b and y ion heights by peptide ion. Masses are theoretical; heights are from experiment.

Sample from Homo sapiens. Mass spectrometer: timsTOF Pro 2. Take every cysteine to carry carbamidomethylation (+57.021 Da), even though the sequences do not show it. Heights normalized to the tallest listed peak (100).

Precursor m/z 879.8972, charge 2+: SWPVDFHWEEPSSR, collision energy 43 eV
```text
  446.236 = 92 y(4)
  470.240 = 72 b(4)
  575.278 = 54 y(5)
  585.267 = 66 b(5)
  704.321 = 41 y(6)
  732.335 = 34 b(6)
  869.394 = 59 b(7)
  890.400 = 47 y(7)
  1027.459 = 46 y(8)
  1055.473 = 54 b(8)
  1184.516 = 76 b(9)
  1289.555 = 100 y(10)
  1313.559 = 73 b(10)
  1388.623 = 61 y(11)
  1485.676 = 42 y(12)
```

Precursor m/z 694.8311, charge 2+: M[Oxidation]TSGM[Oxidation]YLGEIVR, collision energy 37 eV
```text
  516.314 = 40 y(4)
  573.336 = 100 y(5)
  686.420 = 33 y(6)
  703.243 = 48 b(6)
  816.327 = 22 b(7)
  849.483 = 34 y(7)
  873.348 = 25 b(8)
  996.518 = 30 y(8)
  1053.540 = 45 y(9)
  1140.572 = 30 y(10)
```

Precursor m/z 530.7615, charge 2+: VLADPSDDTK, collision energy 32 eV
```text
  213.160 = 32 b(2)
  284.197 = 19 b(3)
  363.187 = 19 y(3)
  399.224 = 2 b(4)
  478.214 = 13 y(4)
  565.246 = 22 y(5)
  662.299 = 100 y(6)
  777.326 = 24 y(7)
  813.362 = 11 b(8)
  848.363 = 64 y(8)
  961.447 = 18 y(9)
```

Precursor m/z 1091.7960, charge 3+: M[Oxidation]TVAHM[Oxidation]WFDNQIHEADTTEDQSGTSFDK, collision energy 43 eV
```text
  556.255 = 49 b(5)
  654.309 = 49 y(6)
  697.287 = 71 b(11)^2+
  822.358 = 96 b(13)^2+
  1113.469 = 40 y(10)
  1151.465 = 100 b(9)
  1202.994 = 77 b(20)^2+
  1393.566 = 33 b(11)
  1630.672 = 51 y(15)
```

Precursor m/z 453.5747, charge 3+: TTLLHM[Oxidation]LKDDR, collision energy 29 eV
```text
  290.146 = 47 y(2)
  397.197 = 44 y(6)^2+
  405.173 = 68 y(3)
  465.727 = 44 y(7)^2+
  522.269 = 79 y(8)^2+
  533.268 = 64 y(4)
  578.811 = 100 y(9)^2+
  629.335 = 46 y(10)^2+
  646.352 = 88 y(5)
  793.387 = 85 y(6)
  826.449 = 16 b(7)
  930.446 = 67 y(7)
  1043.530 = 12 y(8)
```

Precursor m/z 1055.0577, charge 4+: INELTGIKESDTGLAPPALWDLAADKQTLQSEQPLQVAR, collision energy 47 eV
```text
  473.283 = 53 y(4)
  628.330 = 39 b(6)
  679.844 = 100 b(13)^2+
  683.420 = 47 y(6)
  736.386 = 65 b(14)^2+
  741.414 = 46 b(7)
  749.405 = 54 y(13)^2+
  811.478 = 75 y(7)
  820.430 = 67 b(16)^2+
  868.957 = 57 b(17)^2+
  869.509 = 33 b(8)
  942.003 = 22 y(17)^2+
  1027.553 = 17 y(9)
  1056.058 = 44 y(19)^2+
  1155.612 = 43 y(10)
  1200.611 = 17 b(11)
  1268.696 = 33 y(11)
  1289.685 = 87 y(23)^2+
  1338.211 = 58 y(24)^2+
  1358.680 = 31 b(13)
  1360.711 = 38 b(26)^2+
  1373.730 = 60 y(25)^2+
  1458.782 = 50 y(27)^2+
  1497.802 = 64 y(13)
  1531.806 = 33 b(29)^2+
  1542.801 = 56 b(15)
```

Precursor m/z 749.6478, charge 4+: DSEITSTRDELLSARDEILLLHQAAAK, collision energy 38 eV
```text
  332.109 = 65 b(3)
  369.716 = 94 y(7)^2+
  445.193 = 63 b(4)
  488.283 = 100 y(5)
  625.342 = 38 y(6)
  738.426 = 58 y(7)
  739.428 = 79 y(13)^2+
  818.462 = 100 y(15)^2+
  851.510 = 52 y(8)
  875.005 = 79 y(16)^2+
  959.953 = 43 b(17)^2+
  964.594 = 64 y(9)
  1016.495 = 66 b(18)^2+
  1073.037 = 46 b(19)^2+
  1129.579 = 61 b(20)^2+
  1131.632 = 25 y(20)^2+
  1182.156 = 8 y(21)^2+
  1186.121 = 65 b(21)^2+
  1206.720 = 65 y(11)
```

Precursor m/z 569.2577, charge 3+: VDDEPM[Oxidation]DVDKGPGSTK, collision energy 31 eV
```text
  489.267 = 38 y(5)
  624.300 = 100 y(12)^2+
  688.822 = 48 y(13)^2+
  803.849 = 36 y(15)^2+
  818.287 = 32 b(7)
  1003.505 = 22 y(10)
```

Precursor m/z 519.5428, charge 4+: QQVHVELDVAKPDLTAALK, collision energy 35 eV
```text
  257.124 = 71 b(2)
  260.197 = 31 y(2)
  331.234 = 71 y(3)
  402.271 = 57 y(4)
  414.745 = 91 y(8)^2+
  475.241 = 75 b(8)^2+
  478.792 = 100 y(9)^2+
  493.252 = 55 b(4)
  503.319 = 52 y(5)
  514.311 = 83 y(10)^2+
  560.293 = 52 b(10)^2+
  592.320 = 47 b(5)
  616.403 = 88 y(6)
  721.363 = 27 b(6)
  731.430 = 86 y(7)
  742.422 = 51 y(14)^2+
  828.483 = 73 y(8)
  834.447 = 62 b(7)
  860.486 = 8 y(16)^2+
  949.474 = 40 b(8)
  956.578 = 52 y(9)
  1027.615 = 43 y(10)
  1048.542 = 18 b(9)
  1119.579 = 49 b(10)
  1126.683 = 49 y(11)
```

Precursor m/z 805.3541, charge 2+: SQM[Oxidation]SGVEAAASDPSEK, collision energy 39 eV
```text
  460.240 = 27 y(4)
  507.187 = 100 b(5)
  575.267 = 42 y(5)
  606.255 = 68 b(6)
  662.299 = 67 y(6)
  733.336 = 55 y(7)
  735.298 = 58 b(7)
  804.373 = 87 y(8)
  806.335 = 70 b(8)
  875.411 = 22 y(9)
  1004.453 = 47 y(10)
  1035.441 = 51 b(11)
  1160.543 = 36 y(12)
  1247.575 = 21 y(13)
```